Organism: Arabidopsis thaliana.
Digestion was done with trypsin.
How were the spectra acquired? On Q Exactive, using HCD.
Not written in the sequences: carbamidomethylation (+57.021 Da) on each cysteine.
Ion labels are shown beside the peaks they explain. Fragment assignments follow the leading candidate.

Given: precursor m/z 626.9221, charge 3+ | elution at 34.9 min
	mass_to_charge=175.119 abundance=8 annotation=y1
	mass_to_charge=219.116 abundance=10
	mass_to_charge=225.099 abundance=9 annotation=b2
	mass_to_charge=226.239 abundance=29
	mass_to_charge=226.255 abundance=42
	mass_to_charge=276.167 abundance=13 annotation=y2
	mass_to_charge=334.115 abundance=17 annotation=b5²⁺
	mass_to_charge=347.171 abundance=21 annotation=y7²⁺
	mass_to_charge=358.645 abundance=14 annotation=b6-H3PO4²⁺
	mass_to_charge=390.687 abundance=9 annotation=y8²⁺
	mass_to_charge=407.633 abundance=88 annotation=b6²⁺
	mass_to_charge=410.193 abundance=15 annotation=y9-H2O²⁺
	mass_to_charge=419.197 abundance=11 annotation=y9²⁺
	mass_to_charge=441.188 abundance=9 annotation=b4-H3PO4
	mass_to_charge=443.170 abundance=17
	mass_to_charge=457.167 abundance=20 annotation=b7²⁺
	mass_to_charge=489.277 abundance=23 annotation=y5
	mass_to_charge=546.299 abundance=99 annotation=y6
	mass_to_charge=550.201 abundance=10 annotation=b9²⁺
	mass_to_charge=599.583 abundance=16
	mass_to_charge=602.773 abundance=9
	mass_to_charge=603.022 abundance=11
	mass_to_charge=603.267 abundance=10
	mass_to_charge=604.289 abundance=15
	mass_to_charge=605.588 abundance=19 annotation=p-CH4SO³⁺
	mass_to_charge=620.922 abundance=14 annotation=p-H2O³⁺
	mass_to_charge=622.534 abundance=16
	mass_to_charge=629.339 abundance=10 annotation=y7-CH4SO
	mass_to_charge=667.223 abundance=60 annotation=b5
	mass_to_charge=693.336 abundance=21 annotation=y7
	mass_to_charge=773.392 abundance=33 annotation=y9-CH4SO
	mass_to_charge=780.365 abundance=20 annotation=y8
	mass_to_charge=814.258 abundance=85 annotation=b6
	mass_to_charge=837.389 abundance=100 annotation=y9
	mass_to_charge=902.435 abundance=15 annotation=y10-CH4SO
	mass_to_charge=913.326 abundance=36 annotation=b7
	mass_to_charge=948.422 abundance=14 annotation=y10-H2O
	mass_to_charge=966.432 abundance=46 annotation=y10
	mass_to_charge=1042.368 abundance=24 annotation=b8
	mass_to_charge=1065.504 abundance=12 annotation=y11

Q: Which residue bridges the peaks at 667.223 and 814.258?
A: A residue mass of 147.035, that of methionine (M) with oxidation, matches the observed gap of 147.035.

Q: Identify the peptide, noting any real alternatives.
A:
  HSS(ph)FQM(ox)VEGSM(ox)GGGVTR [0.90]
  HS(ph)SFQM(ox)VEGSM(ox)GGGVTR [0.10]
The site of the modification is ambiguous.

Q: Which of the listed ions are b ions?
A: b2, b5, b6, b7, b8 and b9.

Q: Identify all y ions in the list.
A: y1, y2, y5, y6, y7, y8, y9, y10 and y11.